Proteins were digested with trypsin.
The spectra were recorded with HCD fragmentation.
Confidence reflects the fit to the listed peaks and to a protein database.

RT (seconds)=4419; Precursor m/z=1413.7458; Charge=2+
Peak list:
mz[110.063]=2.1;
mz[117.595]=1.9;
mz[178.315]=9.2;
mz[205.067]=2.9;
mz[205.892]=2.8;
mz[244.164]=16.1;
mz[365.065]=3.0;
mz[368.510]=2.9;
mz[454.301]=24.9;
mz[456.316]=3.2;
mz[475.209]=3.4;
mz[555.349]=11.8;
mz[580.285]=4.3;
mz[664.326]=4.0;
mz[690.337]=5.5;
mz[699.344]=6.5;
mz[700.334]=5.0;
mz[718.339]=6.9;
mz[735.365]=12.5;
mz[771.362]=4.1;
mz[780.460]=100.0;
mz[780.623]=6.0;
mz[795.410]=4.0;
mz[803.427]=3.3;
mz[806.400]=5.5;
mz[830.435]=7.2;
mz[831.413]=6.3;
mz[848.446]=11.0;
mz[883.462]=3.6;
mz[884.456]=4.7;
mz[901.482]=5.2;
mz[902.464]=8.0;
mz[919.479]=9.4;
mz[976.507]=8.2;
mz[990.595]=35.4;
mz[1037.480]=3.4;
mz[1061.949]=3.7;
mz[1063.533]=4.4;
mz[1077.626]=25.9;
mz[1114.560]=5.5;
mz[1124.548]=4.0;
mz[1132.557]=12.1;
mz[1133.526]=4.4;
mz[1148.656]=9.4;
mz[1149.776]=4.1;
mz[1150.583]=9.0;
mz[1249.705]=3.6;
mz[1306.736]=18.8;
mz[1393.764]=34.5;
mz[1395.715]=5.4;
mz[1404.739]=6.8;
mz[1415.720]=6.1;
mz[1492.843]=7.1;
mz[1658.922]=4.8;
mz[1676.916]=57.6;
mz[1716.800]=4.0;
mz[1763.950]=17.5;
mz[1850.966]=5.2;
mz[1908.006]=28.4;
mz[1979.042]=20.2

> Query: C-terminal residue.
Residue: lysine (K).

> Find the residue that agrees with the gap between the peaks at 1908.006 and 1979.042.
Gap of 71.036 observed, consistent with residue mass 71.037 for alanine (A).

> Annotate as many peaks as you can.
mz,ion
244.164,y2 +PK
454.301,y4 +PL
555.349,y5 +T
780.460,y8 +PGA
990.595,y10 +PI
1077.626,y11 +S
1148.656,y12 +A
1249.705,y13 +T
1306.736,y14 +G
1393.764,y15 +S
1492.843,y16 +V
1676.916,y18 +PS
1763.950,y19 +S
1850.966,y20 +S
1908.006,y21 +G
1979.042,y22 +A
664.326,b6
735.365,b7 +A
848.446,b8 +L
919.479,b9 +A
976.507,b10 +G
1063.533,b11 +S
1150.583,b12 +S
1658.922,y18-H2O
718.339,b7-NH3
830.435,b8-H2O
831.413,b8-NH3
901.482,b9-H2O
902.464,b9-NH3
1132.557,b12-H2O
1133.526,b12-NH3
1415.720,b15-H2O
1404.739,precursor-H2O++

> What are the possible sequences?
1) FLSTTNALAGSSPSVSGTASPIPGATPLPK | 99%

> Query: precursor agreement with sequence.
The computed m/z is 1413.7478; the error is therefore -1.4 ppm.

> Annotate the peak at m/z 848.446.
m/z 848.446 represents b8, namely the first 8 residues (FLSTTNAL), charge 1+.

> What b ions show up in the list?
b6, b7, b8, b9, b10, b11 and b12.

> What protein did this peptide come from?
WD40-repeat-containing domain protein (AAT19DRAFT_13671, A0A2T0ACB2, Rhodotorula toruloides), residues 125 to 154 (not unique: other genes encoding it, 1).